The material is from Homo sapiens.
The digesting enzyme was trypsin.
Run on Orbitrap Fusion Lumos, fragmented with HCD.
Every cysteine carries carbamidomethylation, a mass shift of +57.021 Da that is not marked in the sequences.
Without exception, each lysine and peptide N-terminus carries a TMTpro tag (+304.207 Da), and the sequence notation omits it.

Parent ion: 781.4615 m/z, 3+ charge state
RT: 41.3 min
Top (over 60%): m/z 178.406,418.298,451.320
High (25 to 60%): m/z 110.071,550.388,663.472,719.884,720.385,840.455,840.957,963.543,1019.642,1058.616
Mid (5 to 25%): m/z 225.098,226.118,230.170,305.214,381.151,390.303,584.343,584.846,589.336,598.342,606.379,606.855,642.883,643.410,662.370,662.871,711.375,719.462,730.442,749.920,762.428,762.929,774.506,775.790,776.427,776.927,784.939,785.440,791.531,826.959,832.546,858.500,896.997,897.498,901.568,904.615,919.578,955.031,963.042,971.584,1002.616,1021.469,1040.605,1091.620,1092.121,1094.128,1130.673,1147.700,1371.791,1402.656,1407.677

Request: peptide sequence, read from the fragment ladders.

Precursor (3+) at m/z 781.4615: neutral mass 2341.363 Da.

y ladder, read from the C-terminal end, beginning with water plus a proton (19.018):
y1 451.320: +432.302 = K(+304.21)
y2 550.388: +99.068 = V
y3 663.472: +113.084 = L/I
y4 791.531: +128.059 = Q
y5 904.615: +113.084 = L/I
y6 1019.642: +115.027 = D
y7 1147.700: +128.058 = Q
y9 1371.791: +224.091 = a mass that would fit H + S
Last y ion to whole peptide (MH+): 970.58 = a gap, left open

Take a proton (1.007) as the start and read the b series from the N-terminus:
b1 418.298: +417.291 = L/I with the terminal +304.21
b3 643.410: +225.112 = a mass that would fit P + Q
b4 730.442: +87.032 = S
b5 858.500: +128.058 = Q
b6 971.584: +113.084 = L/I
b7 1058.616: +87.032 = S

b 1058.616 plus y 1147.700 differs from the neutral mass plus two protons by 137.06 = H

The steps fix L[gap 225.112]SQLSHQDLQLVK, where a mass stands for residues that they leave open. L is written for L/I.

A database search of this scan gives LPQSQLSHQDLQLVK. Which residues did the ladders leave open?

- PQ: calculated 225.111, observed 225.112
Its calculated mass is 2341.361 Da, and the precursor gives 2341.363.

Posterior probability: 99%
Fragment matches: 451.320 = y1, 550.388 = y2, 663.472 = y3, 791.531 = y4, 904.615 = y5, 1019.642 = y6, 1147.700 = y7, 642.883 = y8(2+), 1371.791 = y9, 963.042 = y14(2+), 418.298 = b1, 643.410 = b3, 730.442 = b4, 858.500 = b5, 971.584 = b6, 1058.616 = b7, 598.342 = b8(2+), 662.370 = b9(2+), 719.884 = b10(2+), 776.427 = b11(2+), 840.455 = b12(2+), 896.997 = b13(2+), 774.506 = y4-NH3, 1002.616 = y6-NH3, 1130.673 = y7-NH3, 1040.605 = b7-H2O, 589.336 = b8-H2O(2+), 711.375 = b10-NH3(2+), 390.303 = a1, 775.790 = precursor-NH3(3+), 225.098 = SH internal, 226.118 = PQ internal, 381.151 = HQD internal, 110.071 = imm. H, 305.214 = tag ion, 662.871 = b9(2+) 13C, 720.385 = b10(2+) 13C, 776.927 = b11(2+) 13C, 840.957 = b12(2+) 13C, 897.498 = b13(2+) 13C, 963.543 = y14(2+) 13C